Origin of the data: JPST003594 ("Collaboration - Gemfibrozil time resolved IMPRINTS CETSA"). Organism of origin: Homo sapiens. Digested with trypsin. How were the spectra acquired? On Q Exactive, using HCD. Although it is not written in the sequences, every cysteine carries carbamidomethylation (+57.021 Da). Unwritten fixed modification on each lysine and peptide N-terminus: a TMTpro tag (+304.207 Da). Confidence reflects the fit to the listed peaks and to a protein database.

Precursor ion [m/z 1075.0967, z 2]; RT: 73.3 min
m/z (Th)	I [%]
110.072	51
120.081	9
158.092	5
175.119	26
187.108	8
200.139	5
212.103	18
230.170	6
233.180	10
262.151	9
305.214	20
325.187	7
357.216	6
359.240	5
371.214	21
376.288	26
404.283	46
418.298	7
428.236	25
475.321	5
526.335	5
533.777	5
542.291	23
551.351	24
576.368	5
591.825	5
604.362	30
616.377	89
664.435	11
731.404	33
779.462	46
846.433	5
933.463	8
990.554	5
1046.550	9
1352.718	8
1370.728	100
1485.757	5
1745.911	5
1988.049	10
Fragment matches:
  120.081 immonium F
  158.092 y1-NH3
  175.119 y1
  212.103 int(PN)
  305.214 tag ion
  325.187 int(PNI)
  359.240 y3
  376.288 a1
  404.283 b1
  551.351 b2
  616.377 y6
  664.435 b3
  731.404 y7
  779.462 b4
  846.433 y8
  933.463 y9
  990.554 b6
  1046.550 y10
  1352.718 y13-H2O
  1370.728 y13
  1485.757 y14
  1745.911 y16
Plausible peptides:
1. VFLDPNILSDDGTVALR 99%
Theoretical neutral mass: 2148.1751 Da | Cleavages seen: 12 of 16 | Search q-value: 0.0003 | Protein: Prolyl endopeptidase (PREP, P48147) | Residues: 112-128 | Species: Homo sapiens | Observed mass: 2148.179 Da | Residues whose order the peaks leave open: P5-N6, G12-V14, A15-L16